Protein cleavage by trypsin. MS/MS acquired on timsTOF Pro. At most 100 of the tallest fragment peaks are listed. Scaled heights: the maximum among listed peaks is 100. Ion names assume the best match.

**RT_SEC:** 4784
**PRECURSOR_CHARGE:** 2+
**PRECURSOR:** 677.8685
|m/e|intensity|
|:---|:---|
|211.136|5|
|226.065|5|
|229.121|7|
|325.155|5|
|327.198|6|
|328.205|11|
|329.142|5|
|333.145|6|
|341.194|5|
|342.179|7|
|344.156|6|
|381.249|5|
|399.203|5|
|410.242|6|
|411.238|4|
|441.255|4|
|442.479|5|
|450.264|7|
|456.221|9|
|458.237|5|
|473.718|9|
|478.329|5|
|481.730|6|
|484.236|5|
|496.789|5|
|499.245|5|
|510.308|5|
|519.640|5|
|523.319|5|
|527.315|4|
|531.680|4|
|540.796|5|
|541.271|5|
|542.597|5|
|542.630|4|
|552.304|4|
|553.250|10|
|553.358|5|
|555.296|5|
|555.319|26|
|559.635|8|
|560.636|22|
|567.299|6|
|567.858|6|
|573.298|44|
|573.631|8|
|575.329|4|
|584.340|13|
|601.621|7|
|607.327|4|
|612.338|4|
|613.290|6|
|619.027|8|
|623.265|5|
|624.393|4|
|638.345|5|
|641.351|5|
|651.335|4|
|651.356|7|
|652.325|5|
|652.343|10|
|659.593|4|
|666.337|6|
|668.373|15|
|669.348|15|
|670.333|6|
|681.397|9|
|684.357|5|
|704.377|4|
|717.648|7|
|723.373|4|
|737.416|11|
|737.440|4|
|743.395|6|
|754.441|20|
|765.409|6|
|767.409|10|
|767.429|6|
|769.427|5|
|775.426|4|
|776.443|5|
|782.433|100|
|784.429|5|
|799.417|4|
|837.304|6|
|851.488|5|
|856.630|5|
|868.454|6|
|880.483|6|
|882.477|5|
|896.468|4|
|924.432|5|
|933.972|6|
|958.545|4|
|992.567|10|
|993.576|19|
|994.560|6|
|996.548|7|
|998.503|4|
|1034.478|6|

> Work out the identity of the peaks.
b3: 327.198
internal PIM: 342.179
y4-H2O: 458.237
a5: 527.315
b5: 555.319
y5: 573.298
b6: 612.338
a7: 641.351
b7-H2O: 651.335
b7-NH3: 652.325
b7: 669.348
y7: 743.395
a8: 754.441
b8-NH3: 765.409
b8: 782.433
y9-NH3: 896.468
b10: 992.567

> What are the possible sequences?
NIVDLGGLPIMVN - 99%

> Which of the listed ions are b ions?
b3, b5, b6, b7, b8 and b10.

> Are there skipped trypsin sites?
The peptide contains none.